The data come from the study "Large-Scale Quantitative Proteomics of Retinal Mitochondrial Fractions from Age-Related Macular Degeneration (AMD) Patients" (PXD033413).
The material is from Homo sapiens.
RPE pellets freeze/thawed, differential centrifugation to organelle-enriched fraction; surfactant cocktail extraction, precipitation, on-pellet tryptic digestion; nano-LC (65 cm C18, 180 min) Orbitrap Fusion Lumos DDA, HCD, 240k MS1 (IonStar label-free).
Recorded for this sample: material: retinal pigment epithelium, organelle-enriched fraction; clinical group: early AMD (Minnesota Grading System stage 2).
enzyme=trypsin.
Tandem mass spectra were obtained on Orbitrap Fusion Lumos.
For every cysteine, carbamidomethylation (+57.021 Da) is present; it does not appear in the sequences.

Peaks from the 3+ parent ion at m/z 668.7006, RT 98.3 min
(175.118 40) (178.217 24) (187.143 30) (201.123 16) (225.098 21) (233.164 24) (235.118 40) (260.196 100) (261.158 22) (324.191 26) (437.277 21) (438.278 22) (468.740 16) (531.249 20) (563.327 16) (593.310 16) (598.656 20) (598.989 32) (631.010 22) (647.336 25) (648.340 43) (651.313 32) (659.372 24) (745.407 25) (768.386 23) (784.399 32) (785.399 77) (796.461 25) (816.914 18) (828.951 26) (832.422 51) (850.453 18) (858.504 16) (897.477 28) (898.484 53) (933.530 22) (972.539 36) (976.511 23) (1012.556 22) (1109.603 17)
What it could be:
1. IPHSIFSLHNLQEIDLK 90%
Modifications: none; Molecular formula: C92H146N24O26; Theoretical neutral mass: 2003.0840 Da; Error: -2.0 ppm; Intensity explained: 28%; Neutral mass: 2003.080 Da; Order not fixed by the main ion series: S4-L8, Q12-D15, L16-K17
Explained peaks:
(175.118 40) [unknown] (178.217 24) [unknown] (187.143 30) [unknown] (201.123 16) [unknown] (225.098 21) [unknown] (233.164 24) [unknown] (235.118 40) [unknown] (260.196 100) [y2] (261.158 22) [unknown] (324.191 26) [unknown] (437.277 21) [unknown] (438.278 22) [unknown] (468.740 16) [unknown] (531.249 20) [unknown] (563.327 16) [unknown] (593.310 16) [unknown] (598.656 20) [y15^3] (598.989 32) [y15^3 iso1] (631.010 22) [y16^3] (647.336 25) [unknown] (648.340 43) [unknown] (651.313 32) [unknown] (659.372 24) [unknown] (745.407 25) [y6] (768.386 23) [unknown] (784.399 32) [unknown] (785.399 77) [unknown] (796.461 25) [unknown] (816.914 18) [unknown] (828.951 26) [y14^2] (832.422 51) [unknown] (850.453 18) [unknown] (858.504 16) [y7] (897.477 28) [y15^2] (898.484 53) [unknown] (933.530 22) [unknown] (972.539 36) [y8] (976.511 23) [unknown] (1012.556 22) [unknown] (1109.603 17) [y9]